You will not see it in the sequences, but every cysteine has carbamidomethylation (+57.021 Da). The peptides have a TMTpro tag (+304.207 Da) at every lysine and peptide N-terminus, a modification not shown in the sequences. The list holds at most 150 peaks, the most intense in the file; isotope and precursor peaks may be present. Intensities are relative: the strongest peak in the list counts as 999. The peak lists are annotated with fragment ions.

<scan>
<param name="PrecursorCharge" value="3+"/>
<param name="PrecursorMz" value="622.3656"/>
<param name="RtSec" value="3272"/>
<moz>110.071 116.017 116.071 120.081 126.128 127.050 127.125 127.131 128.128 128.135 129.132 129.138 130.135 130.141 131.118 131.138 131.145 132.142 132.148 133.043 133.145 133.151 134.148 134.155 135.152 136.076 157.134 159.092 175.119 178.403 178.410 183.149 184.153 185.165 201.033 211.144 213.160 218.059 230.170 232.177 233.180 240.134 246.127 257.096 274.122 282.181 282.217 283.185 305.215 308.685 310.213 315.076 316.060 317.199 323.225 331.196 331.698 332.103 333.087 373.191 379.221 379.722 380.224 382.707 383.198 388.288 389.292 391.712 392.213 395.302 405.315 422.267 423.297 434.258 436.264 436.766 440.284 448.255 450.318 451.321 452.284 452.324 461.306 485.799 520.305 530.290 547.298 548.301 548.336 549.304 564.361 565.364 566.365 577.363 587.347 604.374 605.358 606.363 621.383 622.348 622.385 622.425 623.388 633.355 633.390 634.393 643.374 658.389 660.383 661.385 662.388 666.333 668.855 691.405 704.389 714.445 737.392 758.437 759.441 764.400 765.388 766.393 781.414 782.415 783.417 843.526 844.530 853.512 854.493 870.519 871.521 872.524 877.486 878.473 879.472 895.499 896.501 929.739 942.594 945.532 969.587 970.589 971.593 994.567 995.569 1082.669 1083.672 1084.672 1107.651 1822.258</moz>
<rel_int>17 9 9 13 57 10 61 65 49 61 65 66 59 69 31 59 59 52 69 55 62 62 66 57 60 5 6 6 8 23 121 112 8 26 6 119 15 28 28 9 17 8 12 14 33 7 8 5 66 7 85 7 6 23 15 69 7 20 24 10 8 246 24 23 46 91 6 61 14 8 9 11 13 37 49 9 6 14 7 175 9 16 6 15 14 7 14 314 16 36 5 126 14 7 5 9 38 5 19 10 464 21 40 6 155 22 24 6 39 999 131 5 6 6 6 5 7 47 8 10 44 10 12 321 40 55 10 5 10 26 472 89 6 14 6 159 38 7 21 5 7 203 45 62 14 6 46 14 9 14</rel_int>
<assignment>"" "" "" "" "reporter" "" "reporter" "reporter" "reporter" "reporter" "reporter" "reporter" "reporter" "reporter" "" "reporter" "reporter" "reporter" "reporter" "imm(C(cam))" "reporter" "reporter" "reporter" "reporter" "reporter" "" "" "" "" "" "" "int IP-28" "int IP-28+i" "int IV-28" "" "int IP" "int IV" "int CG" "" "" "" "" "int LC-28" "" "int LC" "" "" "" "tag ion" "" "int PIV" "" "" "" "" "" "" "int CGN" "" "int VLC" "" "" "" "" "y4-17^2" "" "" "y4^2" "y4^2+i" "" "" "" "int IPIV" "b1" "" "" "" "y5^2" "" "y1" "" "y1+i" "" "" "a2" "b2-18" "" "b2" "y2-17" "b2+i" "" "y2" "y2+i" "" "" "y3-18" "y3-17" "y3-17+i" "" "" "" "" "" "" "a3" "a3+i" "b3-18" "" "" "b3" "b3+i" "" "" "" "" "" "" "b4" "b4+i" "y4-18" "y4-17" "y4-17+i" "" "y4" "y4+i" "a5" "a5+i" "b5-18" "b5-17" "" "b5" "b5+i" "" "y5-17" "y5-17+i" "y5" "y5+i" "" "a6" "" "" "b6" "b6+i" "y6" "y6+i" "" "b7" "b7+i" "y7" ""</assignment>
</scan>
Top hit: ENIPIVLCGNK
Confidence: almost certain
Modified residues: only the fixed ones; Elemental formula: C70[13C]14H143N17[15N]4O23S; Intensity explained: 76%; Bond coverage: 9 of 10; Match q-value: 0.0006; Source protein: GTP-binding nuclear protein Ran (RAN, P62826); Residues: 113-123; Specificity: one end was not made by the enzyme; Order taken from the database: C8-G9

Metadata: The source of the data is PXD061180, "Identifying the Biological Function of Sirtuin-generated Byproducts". Organism(s): Homo sapiens. The study asks whether O-acetyl-ADP-ribose, a byproduct of sirtuin deacetylation, and related metabolites bind proteins. HCT116 cell lysates were treated with water or each metabolite, heated over a temperature gradient, and the soluble proteome was quantified in one TMTpro multiplex using a proteome integral solubility (PISA) assay. The runs are basic reversed-phase fractions of that single multiplex. The sample: strain: HCT116; material: cell lysate; extract: soluble fraction after 48-58 °C heat gradient; multiplexed treatments: water control, O-acetyl-ADP-ribose, ADP-ribose, nicotinamide, NAD, AMP (1 mM each). Proteins were digested with trypsin. Instrument: Orbitrap Fusion Lumos (fragmentation by HCD).